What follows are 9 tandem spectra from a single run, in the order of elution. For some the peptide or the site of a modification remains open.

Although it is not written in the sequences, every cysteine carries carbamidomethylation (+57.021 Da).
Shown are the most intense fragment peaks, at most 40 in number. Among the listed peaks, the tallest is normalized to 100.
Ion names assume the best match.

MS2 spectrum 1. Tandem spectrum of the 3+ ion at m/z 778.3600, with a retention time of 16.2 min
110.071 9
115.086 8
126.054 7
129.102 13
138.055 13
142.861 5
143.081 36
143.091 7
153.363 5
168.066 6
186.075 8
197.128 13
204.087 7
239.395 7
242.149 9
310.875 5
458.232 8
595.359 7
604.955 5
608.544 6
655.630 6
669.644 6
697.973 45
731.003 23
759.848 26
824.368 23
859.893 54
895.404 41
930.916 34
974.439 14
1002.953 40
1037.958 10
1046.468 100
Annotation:
458.23 → y8^2
759.85 → y13^2
824.37 → y14^2 +E
859.89 → y15^2 +A
895.40 → y16^2 +A
930.92 → y17^2 +A
974.44 → y18^2 +S
1002.95 → y19^2 +G
1046.47 → y20^2 +S
731.00 → y21^3 +V
143.08 → b2 +AA
242.15 → b3 +V
1037.96 → y20-NH3^2
115.09 → a2
Candidate: AAVSGSAAAEAKECDRPCVNGGR (probable)
Calculated monoisotopic mass: 2332.0648 Da
Mass error: -2.9 ppm
Cleavages seen: 10 of 22

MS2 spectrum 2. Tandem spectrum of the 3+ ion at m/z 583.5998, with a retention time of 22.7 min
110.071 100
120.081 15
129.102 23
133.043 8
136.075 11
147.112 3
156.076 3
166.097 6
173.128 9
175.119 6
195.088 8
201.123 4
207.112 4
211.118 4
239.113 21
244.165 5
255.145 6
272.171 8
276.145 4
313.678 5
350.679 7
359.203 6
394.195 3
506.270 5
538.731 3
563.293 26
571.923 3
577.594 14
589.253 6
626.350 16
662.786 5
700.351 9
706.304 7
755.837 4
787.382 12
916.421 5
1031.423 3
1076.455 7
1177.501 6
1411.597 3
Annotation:
175.12 → y1 +R
272.17 → y2 +P
359.20 → y3 +S
506.27 → y4 +F
563.29 → y5 +G
700.35 → y6 +H
350.68 → y6^2
787.38 → y7 +S
394.20 → y7^2
916.42 → y8 +E
1076.46 → y9 +C
538.73 → y9^2
1177.50 → y10 +T
589.25 → y10^2
662.79 → y11^2 +F
1411.60 → y12 +S
706.30 → y12^2
755.84 → y13^2 +V
239.11 → b2 +HT
255.15 → y2-NH3
1031.42 → b9-H2O
211.12 → a2
577.59 → precursor-H2O^3
173.13 → internal TV-CO
195.09 → internal HG
201.12 → internal TV
110.07 → immonium H
120.08 → immonium F
133.04 → immonium C(cam)
Candidate: HTVSFTCESHGFSPR (secure)
Calculated monoisotopic mass: 1747.7737 Da
Mass error: +2.2 ppm
Cleavages seen: 13 of 14

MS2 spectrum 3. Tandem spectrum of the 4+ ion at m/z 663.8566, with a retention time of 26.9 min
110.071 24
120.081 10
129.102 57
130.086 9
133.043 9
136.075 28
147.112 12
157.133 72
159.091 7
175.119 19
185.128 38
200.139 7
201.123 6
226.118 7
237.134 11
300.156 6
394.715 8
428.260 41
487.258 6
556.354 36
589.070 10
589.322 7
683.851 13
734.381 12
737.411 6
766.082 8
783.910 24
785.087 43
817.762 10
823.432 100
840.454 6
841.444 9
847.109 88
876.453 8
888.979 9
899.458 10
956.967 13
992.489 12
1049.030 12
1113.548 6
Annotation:
175.12 → y1 +R
428.26 → y4 +PGV
556.35 → y5 +K
1113.55 → y11
683.85 → y13^2 +PR
734.38 → y14^2 +T
783.91 → y15^2 +V
840.45 → y16^2 +I
888.98 → y17^2 +P
766.08 → y21^3
785.09 → y22^3 +G
589.07 → y22^4
823.43 → y23^3 +D
847.11 → y24^3 +A
185.13 → b2 +LA
300.16 → b3 +D
876.45 → b8
487.26 → b9^2 +P
1049.03 → b20^2
157.13 → a2
201.12 → internal SL
133.04 → immonium C(cam)
136.08 → immonium Y
589.32 → y22^4 M+1
Candidate: LADGSLRYPIVTPRPACGGDKPGVR (secure)
Calculated monoisotopic mass: 2651.3966 Da
Mass error: +0.3 ppm
Cleavages seen: 13 of 24

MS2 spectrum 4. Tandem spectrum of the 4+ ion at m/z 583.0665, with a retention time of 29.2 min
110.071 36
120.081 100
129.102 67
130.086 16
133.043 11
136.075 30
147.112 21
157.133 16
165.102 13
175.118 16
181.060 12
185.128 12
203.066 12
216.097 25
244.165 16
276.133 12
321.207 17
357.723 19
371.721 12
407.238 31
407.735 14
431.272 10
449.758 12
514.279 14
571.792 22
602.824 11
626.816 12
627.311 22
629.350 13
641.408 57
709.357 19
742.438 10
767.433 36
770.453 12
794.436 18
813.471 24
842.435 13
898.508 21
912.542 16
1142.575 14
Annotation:
175.12 → y1 +R
431.27 → y3 +KQ
641.41 → y5 +PL
321.21 → y5^2
770.45 → y6 +E
898.51 → y8 +GA
449.76 → y8^2
514.28 → y9^2 +E
1142.58 → y10 +D
571.79 → y10^2
709.36 → y12^2 +FQ
185.13 → b2 +IA
629.35 → b6
742.44 → b7 +L
371.72 → b7^2
813.47 → b8 +A
407.24 → b8^2
912.54 → b9 +V
626.82 → y11-H2O^2
627.31 → y11-NH3^2
842.44 → y15-NH3^2
157.13 → a2
276.13 → internal FQ
110.07 → immonium H
120.08 → immonium F
Candidate: IALHHGLAVFQDEGAEPLKQR (secure)
Calculated monoisotopic mass: 2328.2339 Da
Mass error: +1.3 ppm
Cleavages seen: 12 of 20

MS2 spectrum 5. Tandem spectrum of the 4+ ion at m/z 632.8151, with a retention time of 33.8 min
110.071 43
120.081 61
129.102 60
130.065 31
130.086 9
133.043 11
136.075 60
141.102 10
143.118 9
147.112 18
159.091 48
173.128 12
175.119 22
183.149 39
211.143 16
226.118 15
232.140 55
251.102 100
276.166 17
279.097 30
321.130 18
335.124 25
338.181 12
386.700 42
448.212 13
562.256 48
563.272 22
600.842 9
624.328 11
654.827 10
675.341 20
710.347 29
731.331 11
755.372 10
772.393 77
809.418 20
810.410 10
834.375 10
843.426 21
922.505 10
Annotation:
175.12 → y1 +R
232.14 → y2 +G
448.21 → y4 +TD
562.26 → y5 +N
675.34 → y6 +L
772.39 → y7 +P
386.70 → y7^2
843.43 → y8 +A
279.10 → b2 +DY
755.37 → y7-NH3
251.10 → a2
183.15 → internal PL-CO
211.14 → internal PL
226.12 → internal PQ
110.07 → immonium H
136.08 → immonium Y
159.09 → immonium W
Candidate: DYSPQHPNKGLYWVAPLNTDGR (probable)
Calculated monoisotopic mass: 2527.2244 Da
Mass error: +2.7 ppm
Cleavages seen: 8 of 21

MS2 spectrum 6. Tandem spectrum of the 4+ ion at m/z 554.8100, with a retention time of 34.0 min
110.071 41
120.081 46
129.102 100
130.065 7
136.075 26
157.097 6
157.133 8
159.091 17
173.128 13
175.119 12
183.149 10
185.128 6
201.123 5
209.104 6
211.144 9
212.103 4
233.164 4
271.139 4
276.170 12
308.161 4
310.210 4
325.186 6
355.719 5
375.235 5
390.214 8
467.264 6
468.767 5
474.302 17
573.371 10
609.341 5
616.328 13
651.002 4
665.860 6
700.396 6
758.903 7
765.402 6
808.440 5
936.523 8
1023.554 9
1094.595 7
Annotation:
175.12 → y1 +R
375.24 → y3 +VT
474.30 → y4 +V
573.37 → y5 +V
355.72 → y6^2 +H
936.52 → y8 +PE
468.77 → y8^2
1023.55 → y9 +S
1094.60 → y10 +A
616.33 → y11^2 +H
665.86 → y12^2 +V
758.90 → y13^2 +W
808.44 → y14^2 +V
609.34 → y16^3 +PL
276.17 → b2 +FK
390.21 → b3 +N
173.13 → internal VT-CO
183.15 → internal PL-CO
201.12 → internal VT
209.10 → internal HA
211.14 → internal PL
212.10 → internal NP
310.21 → internal PLV
325.19 → internal NPL
110.07 → immonium H
120.08 → immonium F
159.09 → immonium W
Candidate: FKNPLVWVHASPEHVVVTR at M+1 (probable)
Calculated monoisotopic mass: 2214.2062 Da
Cleavages seen: 14 of 18

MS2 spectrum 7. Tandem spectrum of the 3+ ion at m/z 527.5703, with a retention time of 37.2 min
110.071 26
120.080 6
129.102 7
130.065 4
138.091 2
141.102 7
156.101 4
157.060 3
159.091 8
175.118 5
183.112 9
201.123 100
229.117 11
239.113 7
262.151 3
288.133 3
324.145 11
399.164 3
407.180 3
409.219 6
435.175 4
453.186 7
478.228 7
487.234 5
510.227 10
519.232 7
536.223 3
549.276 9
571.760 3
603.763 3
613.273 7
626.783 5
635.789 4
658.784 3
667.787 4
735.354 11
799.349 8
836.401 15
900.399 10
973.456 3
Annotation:
175.12 → y1 +R
262.15 → y2 +S
409.22 → y3 +F
613.27 → y5 +GM(ox)
799.35 → y6 +W
900.40 → y7 +T
519.23 → y8^2 +H
229.12 → b2 +DL
549.28 → y5-CH4SO
735.35 → y6-CH4SO
836.40 → y7-CH4SO
973.46 → y8-CH4SO
487.23 → y8-CH4SO^2
510.23 → y8-H2O^2
603.76 → y9-NH3^2
667.79 → y10-H2O^2
201.12 → a2
239.11 → internal HT
288.13 → internal TW
324.15 → internal WH
435.18 → internal EWH-H2O
453.19 → internal EWH
110.07 → immonium H
120.08 → immonium F
159.09 → immonium W
Candidate: DLEWHTWGM(ox)FSR (secure)
Calculated monoisotopic mass: 1579.6878 Da
Mass error: +0.8 ppm
Cleavages seen: 8 of 11

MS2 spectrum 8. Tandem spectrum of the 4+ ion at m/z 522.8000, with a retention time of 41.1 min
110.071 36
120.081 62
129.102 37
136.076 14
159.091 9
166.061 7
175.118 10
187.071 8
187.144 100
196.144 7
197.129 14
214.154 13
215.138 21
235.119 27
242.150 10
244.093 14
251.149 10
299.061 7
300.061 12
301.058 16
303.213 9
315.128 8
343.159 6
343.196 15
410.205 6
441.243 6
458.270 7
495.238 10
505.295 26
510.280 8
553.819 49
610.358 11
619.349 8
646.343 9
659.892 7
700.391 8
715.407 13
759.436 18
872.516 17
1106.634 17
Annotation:
303.21 → y2 +RK
646.34 → y5 +EVD
759.44 → y6 +L
872.52 → y7 +L
505.30 → y8^2 +H
1106.63 → y9 +P
553.82 → y9^2
610.36 → y10^2 +L
659.89 → y11^2 +V
215.14 → b2 +TI
343.20 → b3 +Q
129.10 → y1-H2O
715.41 → y12-NH3^2
197.13 → b2-H2O
187.14 → a2
187.07 → internal AD
214.15 → internal IQ-CO
235.12 → internal PH
242.15 → internal IQ
244.09 → internal DQ
251.15 → internal HL
315.13 → internal ADQ
343.16 → internal DQV
110.07 → immonium H
Candidate: TIQLADQVLPHLLEVDRK (secure)
Calculated monoisotopic mass: 2087.1739 Da
Mass error: -1.4 ppm
Cleavages seen: 10 of 17

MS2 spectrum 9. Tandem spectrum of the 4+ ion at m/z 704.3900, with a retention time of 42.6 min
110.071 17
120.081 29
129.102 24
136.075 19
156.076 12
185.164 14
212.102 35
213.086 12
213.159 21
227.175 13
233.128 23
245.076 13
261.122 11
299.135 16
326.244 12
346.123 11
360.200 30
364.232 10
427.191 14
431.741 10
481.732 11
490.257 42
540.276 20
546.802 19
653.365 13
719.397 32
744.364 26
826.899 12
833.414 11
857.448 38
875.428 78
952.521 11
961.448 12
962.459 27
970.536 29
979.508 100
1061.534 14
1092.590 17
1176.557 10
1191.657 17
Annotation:
719.40 → y6
360.20 → y6^2
979.51 → y8 +PY
490.26 → y8^2
1092.59 → y9 +I
546.80 → y9^2
1191.66 → y10 +V
653.37 → y17^3
744.36 → b6
857.45 → b7 +I
970.54 → b8 +I
120.08 → b2-H2O^2
952.52 → b8-H2O
185.16 → internal IV-CO
213.09 → internal PN(deam)
213.16 → internal IV
227.18 → internal II
233.13 → internal PY-CO
261.12 → internal PY
326.24 → internal LIV
110.07 → immonium H
136.08 → immonium Y
Candidate: KQEWTAIIPN(deam)SQLIVIPYPHNVPR (outside chance) or KQEWTAIIPNSQLIVIPYPHNVPR at M+1 (outside chance) or KQEWTAIIPNSQ(deam)LIVIPYPHNVPR (outside chance)

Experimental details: The sample comes from Homo sapiens. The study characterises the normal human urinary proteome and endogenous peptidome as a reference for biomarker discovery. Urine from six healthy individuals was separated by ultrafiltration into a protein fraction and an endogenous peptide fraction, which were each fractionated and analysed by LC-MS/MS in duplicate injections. The sample: material: urine; clinical group: healthy; extract: protein fraction (ultrafiltration retentate, digested); fraction: fraction 7-9; method: LC-MS/MS, Q Exactive. Spectra were acquired by HCD fragmentation.